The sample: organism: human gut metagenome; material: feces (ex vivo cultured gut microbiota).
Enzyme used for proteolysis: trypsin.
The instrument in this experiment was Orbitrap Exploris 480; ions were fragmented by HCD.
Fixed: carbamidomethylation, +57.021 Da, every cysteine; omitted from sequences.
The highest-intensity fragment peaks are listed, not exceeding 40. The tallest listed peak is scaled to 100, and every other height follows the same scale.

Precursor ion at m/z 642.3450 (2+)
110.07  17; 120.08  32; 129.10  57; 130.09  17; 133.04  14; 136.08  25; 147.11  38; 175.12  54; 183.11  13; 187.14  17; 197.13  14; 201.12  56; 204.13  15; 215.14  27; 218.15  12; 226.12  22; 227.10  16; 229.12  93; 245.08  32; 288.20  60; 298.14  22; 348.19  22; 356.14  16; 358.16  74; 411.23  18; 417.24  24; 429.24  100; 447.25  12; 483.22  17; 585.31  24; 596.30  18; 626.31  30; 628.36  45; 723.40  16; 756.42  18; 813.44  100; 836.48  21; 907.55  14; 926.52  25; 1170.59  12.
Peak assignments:
m/z 129.10: y1-H2O
m/z 130.09: y1-NH3
m/z 147.11: y1
m/z 201.12: a2
m/z 218.15: y2
m/z 226.12: internal GAP
m/z 229.12: b2
m/z 298.14: internal APE
m/z 358.16: b3
m/z 628.36: y6
m/z 756.42: y8
m/z 813.44: y9
m/z 926.52: y10
m/z 1170.59: y12
Candidates:
* IDEIGGAPEAIAK | 99%
Modified residues: none; Chemical formula: C56H94N14O20; Precursor mass error: -1.1 ppm; Bond coverage: 8 of 12; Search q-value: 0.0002; Observed mass: 1282.675 Da; Residues whose order the peaks leave open: G6-A7, P8-I11